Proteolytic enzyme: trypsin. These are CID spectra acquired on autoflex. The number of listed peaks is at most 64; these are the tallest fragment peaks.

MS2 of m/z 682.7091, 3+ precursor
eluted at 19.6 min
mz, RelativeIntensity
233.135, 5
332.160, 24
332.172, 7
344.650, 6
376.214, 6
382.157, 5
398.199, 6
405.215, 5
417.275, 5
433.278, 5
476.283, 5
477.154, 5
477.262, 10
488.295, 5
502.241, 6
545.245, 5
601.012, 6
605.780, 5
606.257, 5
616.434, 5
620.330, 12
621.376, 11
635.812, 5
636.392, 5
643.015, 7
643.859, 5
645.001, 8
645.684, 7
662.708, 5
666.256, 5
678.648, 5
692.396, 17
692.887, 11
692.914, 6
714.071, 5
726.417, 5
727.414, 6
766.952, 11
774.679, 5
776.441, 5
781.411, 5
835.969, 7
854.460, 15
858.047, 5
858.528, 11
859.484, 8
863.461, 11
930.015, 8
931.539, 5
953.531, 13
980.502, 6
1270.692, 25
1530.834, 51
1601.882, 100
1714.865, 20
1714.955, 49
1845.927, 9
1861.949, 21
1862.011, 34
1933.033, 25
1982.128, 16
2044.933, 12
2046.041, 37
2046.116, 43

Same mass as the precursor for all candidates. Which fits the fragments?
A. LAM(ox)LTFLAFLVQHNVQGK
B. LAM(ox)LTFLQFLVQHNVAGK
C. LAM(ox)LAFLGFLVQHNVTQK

The answer is C.

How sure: 99%
Peaks accounted for: 376.214 = y3 +TQK | 854.460 = y7 | 953.531 = y8 +V | 477.262 = y8 2+ | 1270.692 = y11 +GFL | 692.396 = y12 2+ +L | 1530.834 = y13 +F | 1601.882 = y14 +A | 1714.955 = y15 +L | 1862.011 = y16 +M(ox) | 1933.033 = y17 +A | 332.160 = b3 +LAM(ox) | 776.441 = b7 | 835.969 = b15 2+ | 2046.116 = parent